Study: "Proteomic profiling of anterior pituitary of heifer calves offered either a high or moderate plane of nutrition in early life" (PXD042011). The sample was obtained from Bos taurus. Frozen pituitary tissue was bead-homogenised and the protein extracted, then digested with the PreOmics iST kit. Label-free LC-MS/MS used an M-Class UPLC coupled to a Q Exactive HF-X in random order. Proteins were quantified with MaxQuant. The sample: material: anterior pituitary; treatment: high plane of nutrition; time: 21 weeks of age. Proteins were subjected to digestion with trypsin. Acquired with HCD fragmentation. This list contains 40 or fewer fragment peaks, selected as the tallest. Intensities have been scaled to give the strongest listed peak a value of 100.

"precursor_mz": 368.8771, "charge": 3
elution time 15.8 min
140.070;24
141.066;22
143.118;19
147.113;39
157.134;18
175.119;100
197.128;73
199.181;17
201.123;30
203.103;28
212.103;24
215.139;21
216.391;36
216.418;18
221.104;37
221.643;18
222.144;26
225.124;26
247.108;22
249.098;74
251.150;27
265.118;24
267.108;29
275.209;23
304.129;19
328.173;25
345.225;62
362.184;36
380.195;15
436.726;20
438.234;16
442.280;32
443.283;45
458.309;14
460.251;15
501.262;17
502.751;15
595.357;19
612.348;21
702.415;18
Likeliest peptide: EHLLTNHLK [0.99]
Modified residues: none
Molecular formula: C49H81N15O14
Calculated monoisotopic mass: 1103.6087 Da
Error: +0.7 ppm
Explained intensity: 18%
Bonds covered: 4 of 8
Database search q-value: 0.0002
From protein: RNA-binding protein RO60 (RO60, F1MIZ7)
Location: 574-582
Protein's organism: Bos taurus
Order taken from the database: E1-H2, T5-L8
Fragment matches: 147.113 (y1), 249.098 (b2-18), 267.108 (b2), 362.184 (b3-18), 380.195 (b3), 612.348 (y5)